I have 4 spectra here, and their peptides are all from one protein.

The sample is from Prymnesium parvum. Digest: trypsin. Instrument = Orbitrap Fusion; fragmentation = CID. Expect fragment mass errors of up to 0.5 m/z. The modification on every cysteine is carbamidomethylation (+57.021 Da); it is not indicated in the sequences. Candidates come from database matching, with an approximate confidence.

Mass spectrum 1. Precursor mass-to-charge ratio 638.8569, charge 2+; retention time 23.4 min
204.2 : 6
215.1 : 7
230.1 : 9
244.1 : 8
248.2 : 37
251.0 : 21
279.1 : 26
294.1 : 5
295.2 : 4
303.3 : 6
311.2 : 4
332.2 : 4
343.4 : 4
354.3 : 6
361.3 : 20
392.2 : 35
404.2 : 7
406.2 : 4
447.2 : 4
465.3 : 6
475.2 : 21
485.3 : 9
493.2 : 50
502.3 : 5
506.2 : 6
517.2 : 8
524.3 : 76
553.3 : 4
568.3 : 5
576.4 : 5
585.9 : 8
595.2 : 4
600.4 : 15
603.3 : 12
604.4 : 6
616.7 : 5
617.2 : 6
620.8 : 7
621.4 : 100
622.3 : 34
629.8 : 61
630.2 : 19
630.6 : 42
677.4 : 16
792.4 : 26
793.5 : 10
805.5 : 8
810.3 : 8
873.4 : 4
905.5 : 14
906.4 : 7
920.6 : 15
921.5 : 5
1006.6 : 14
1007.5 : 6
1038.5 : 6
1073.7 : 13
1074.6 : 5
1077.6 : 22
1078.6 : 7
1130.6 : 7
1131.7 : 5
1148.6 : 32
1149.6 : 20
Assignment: KAATIDTTATVGK
Match confidence: confident
Marked peaks: 204.2 -> y2 | 303.3 -> y3 | 354.3 -> b4-18 | 404.2 -> y4 | 475.2 -> y5 | 485.3 -> b5 | 576.4 -> y6 | 600.4 -> b6 | 629.8 -> p-18(2+) | 677.4 -> y7 | 792.4 -> y8 | 793.5 -> y8 M+1 | 873.4 -> b9 | 905.5 -> y9 | 906.4 -> y9 M+1 | 1006.6 -> y10 | 1007.5 -> y10 M+1 | 1073.7 -> b11 | 1074.6 -> b11 M+1 | 1077.6 -> y11 | 1078.6 -> y11 M+1 | 1148.6 -> y12 | 1149.6 -> y12 M+1

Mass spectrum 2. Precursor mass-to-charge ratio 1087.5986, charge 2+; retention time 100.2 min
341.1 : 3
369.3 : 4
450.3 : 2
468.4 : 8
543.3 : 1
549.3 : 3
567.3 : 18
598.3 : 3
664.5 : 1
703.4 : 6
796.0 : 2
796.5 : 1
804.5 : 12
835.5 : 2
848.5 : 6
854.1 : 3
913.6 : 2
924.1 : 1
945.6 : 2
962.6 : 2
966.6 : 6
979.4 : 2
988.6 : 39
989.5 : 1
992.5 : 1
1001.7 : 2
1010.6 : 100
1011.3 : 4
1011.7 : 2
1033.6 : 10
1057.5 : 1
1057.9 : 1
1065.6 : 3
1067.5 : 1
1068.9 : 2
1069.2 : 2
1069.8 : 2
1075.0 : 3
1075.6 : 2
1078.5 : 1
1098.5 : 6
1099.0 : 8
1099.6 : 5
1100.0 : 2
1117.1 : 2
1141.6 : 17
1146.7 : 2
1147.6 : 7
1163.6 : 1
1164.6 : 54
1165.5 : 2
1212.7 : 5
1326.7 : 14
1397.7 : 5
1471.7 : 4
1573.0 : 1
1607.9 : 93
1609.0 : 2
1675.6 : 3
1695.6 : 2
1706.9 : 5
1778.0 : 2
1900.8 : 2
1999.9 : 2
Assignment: VVPTAVPLANAMPPITQAEVR
Match confidence: confident
Marked peaks: 369.3 -> a4 | 450.3 -> b5-18 | 468.4 -> b5 | 549.3 -> b6-18 | 567.3 -> b6 | 703.4 -> y6 | 804.5 -> y15(2+) | 848.5 -> b9 | 854.1 -> y16(2+) | 913.6 -> y8 | 945.6 -> b10-17 | 962.6 -> b10 | 988.6 -> y19(2+) | 1010.6 -> y9 | 1033.6 -> b11 | 1141.6 -> y10 | 1146.7 -> b12-18 | 1147.6 -> b12-17 | 1164.6 -> b12 | 1165.5 -> b12 M+1 | 1212.7 -> y11 | 1326.7 -> y12 | 1397.7 -> y13 | 1607.9 -> y15 | 1609.0 -> y15 M+1 | 1706.9 -> y16

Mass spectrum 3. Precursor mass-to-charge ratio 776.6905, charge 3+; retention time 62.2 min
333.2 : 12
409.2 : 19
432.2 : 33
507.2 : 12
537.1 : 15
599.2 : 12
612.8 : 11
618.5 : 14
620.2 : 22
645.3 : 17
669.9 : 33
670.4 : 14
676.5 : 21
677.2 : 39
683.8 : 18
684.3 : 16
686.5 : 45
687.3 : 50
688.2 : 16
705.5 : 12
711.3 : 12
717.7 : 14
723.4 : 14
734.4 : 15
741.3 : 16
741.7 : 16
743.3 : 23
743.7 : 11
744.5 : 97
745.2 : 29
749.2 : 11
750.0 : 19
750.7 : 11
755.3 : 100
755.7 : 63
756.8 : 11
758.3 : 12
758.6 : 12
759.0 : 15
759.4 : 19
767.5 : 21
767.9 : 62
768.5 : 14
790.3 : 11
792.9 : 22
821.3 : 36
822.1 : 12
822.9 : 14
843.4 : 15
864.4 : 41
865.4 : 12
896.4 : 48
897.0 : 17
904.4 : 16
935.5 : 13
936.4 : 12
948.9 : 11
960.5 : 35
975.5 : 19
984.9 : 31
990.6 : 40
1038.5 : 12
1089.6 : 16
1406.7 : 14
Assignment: AAEHQFRPTGEEAM(+15.99)SYFVGGK
Match confidence: confident
Marked peaks: 409.2 -> b4 | 507.2 -> y5 | 537.1 -> b5 | 612.8 -> b11(2+) | 670.4 -> y6 | 677.2 -> b12(2+) | 684.3 -> b6 | 686.5 -> y18(3+) | 745.2 -> y14(2+) | 822.9 -> y15(2+) | 896.4 -> y16(2+) | 904.4 -> y8 | 960.5 -> y17(2+) | 975.5 -> y9 | 984.9 -> b17(2+) | 1038.5 -> b9

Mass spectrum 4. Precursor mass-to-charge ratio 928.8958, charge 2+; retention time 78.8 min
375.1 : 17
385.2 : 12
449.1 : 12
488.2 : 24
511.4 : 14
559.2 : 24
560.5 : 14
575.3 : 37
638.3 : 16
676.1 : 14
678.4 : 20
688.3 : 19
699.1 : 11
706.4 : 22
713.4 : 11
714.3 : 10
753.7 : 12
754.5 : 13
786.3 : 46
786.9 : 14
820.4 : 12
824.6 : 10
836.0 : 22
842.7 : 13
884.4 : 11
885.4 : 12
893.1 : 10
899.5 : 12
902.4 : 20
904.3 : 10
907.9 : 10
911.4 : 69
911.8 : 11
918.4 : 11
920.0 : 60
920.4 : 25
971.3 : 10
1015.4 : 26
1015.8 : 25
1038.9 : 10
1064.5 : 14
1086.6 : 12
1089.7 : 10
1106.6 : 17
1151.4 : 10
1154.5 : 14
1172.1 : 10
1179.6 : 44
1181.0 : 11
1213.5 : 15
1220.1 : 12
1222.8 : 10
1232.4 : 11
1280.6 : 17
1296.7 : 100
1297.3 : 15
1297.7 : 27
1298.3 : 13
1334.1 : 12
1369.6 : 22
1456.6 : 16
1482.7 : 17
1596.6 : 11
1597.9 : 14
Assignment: DAVDGGYDEDGGFAINGGK
Match confidence: confident
Marked peaks: 375.1 -> y4 | 488.2 -> y5 | 559.2 -> y6 | 678.4 -> b7 | 706.4 -> y7 | 786.3 -> y16(2+) | 820.4 -> y9 | 836.0 -> y17(2+) | 904.3 -> b9-18 | 918.4 -> y10-17 | 920.0 -> p-18(2+) | 1064.5 -> y11 | 1151.4 -> b12 | 1179.6 -> y12 | 1280.6 -> b13-18 | 1369.6 -> b14 | 1456.6 -> y15 | 1482.7 -> b15 | 1596.6 -> b16

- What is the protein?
  Uncharacterized protein (AB1Y20_011558, A0AB34IJH0).

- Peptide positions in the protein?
  KAATIDTTATVGK (38-50), VVPTAVPLANAMPPITQAEVR (51-71), DAVDGGYDEDGGFAINGGK (140-158), AAEHQFRPTGEEAMSYFVGGK (617-637).

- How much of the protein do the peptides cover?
  74 out of 720 residues (10%).